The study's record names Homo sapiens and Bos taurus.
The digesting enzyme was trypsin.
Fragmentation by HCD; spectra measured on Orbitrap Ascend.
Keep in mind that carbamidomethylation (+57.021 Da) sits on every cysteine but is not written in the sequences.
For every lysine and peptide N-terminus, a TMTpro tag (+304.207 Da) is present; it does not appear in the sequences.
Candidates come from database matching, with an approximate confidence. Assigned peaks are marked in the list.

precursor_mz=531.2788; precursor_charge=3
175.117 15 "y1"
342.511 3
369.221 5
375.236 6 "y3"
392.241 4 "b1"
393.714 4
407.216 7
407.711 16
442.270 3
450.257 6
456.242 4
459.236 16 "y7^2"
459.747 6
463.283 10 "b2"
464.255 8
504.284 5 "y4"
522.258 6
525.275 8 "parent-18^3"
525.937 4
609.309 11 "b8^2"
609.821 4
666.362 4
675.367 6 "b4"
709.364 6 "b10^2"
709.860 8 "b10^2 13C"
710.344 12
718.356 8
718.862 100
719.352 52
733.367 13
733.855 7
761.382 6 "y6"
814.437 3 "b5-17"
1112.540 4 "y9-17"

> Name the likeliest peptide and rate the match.
1) SAPDRQEEISR (99%)

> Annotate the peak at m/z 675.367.
Ion: b4. m/z: 675.367. Corresponds to the first 4 residues (SAPD), charge 1+.

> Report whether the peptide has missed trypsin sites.
Uncut after R5; total 1.

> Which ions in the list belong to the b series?
b1, b2, b4, b8 and b10.